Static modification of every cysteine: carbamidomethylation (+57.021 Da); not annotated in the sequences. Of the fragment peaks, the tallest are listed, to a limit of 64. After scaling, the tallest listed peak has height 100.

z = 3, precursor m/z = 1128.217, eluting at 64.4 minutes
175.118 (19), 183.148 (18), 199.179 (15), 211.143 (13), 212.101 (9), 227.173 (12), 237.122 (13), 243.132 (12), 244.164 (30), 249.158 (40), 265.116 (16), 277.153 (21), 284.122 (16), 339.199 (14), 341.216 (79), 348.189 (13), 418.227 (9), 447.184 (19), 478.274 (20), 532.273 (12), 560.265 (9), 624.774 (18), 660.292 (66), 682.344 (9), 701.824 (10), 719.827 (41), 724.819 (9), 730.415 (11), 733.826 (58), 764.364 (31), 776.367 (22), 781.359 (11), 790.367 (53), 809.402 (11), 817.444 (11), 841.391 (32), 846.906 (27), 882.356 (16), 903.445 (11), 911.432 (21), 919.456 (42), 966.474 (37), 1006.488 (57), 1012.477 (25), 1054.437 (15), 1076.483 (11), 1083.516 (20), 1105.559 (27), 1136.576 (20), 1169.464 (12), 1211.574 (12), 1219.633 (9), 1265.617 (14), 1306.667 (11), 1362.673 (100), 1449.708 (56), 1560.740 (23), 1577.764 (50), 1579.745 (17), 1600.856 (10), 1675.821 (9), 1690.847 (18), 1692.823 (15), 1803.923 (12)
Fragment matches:
- 175.118: y1 +R
- 966.474: y9
- 1136.576: y11 +GL
- 1265.617: y12 +E
- 1362.673: y13 +P
- 1449.708: y14 +S
- 1577.764: y15 +Q
- 1690.847: y16 +I
- 1803.923: y17 +L
- 841.391: b7
- 624.774: b10++ +PYM[Oxidation]
- 660.292: b11++ +A
- 733.826: b12++ +F
- 790.367: b13++ +L
- 1692.823: b14 +L
- 846.906: b14++
- 903.445: b15++ +I
- 1560.740: y15-NH3
- 724.819: b12-H2O++
- 781.359: b13-H2O++
- 199.179: int. LL-CO
- 227.173: int. LL
- 284.122: int. PEG
Match: EARPHSYPYM[Oxidation]AFLLIQSPEGLSACGGFLVR - 90%
Theoretical neutral mass: 3381.6638 Da
Share of listed intensity explained: 46%
Backbone bonds with an ion: 13 of 29
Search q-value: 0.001
Measured neutral mass: 3381.629 Da

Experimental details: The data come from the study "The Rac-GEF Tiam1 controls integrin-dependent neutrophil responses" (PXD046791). The sample was obtained from Mus musculus. Recorded for this sample: material: neutrophils; treatment: fMLP; bait GST-Rac1-G15A; extract: GST-Rac1-G15A pull-down, high-pH reversed-phase fractions. Enzyme: trypsin. Tandem mass spectra were obtained on Orbitrap Fusion Lumos by means of HCD fragmentation.